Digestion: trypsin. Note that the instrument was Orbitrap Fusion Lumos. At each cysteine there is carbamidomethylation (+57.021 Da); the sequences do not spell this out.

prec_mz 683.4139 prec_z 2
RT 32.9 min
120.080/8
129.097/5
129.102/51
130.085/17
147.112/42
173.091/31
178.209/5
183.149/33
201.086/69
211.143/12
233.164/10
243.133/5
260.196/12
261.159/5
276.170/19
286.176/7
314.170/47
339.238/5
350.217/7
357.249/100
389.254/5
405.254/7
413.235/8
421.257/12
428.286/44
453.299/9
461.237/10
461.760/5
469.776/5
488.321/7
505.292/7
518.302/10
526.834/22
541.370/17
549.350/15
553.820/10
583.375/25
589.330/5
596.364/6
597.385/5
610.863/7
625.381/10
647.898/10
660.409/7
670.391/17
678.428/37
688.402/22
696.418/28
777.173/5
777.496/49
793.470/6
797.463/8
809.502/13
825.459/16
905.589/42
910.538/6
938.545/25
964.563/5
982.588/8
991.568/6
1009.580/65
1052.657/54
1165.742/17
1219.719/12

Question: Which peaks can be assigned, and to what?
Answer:
147.11 y1 +K
260.20 y2 +I
357.25 y3 +P
428.29 y4 +A
541.37 y5 +L
678.43 y6 +H
777.50 y7 +V
389.25 y7++
905.59 y8 +K
453.30 y8++
1052.66 y9 +F
526.83 y9++
1165.74 y10 +I
583.38 y10++
647.90 y11++ +E
201.09 b2 +AE
314.17 b3 +I
461.24 b4 +F
589.33 b5 +K
688.40 b6 +V
825.46 b7 +H
413.24 b7++
938.55 b8 +L
469.78 b8++
1009.58 b9 +A
505.29 b9++
553.82 b10++ +P
1219.72 b11 +I
129.10 y1-H2O
130.09 y1-NH3
339.24 y3-H2O
670.39 b6-H2O
991.57 b9-H2O
173.09 a2
286.18 a3
660.41 a6
797.46 a7
183.15 internal-PI-CO
211.14 internal-PI
233.16 internal-IF-CO
243.13 internal-EI
261.16 internal-IF
276.17 internal-FK
350.22 internal-VHL
421.26 internal-VHLA
488.32 internal-IFKV
120.08 immonium F

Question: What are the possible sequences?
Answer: AEIFKVHLAPIK, probability 99%

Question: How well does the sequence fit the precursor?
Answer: From the calculated m/z, 683.4163, an error of -3.5 ppm follows.

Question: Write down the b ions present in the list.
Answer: b2, b3, b4, b5, b6, b7, b8, b9, b10 and b11.

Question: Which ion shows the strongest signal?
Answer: That peak, m/z 357.249, is y3: the last 3 residues (PIK), charge 1+.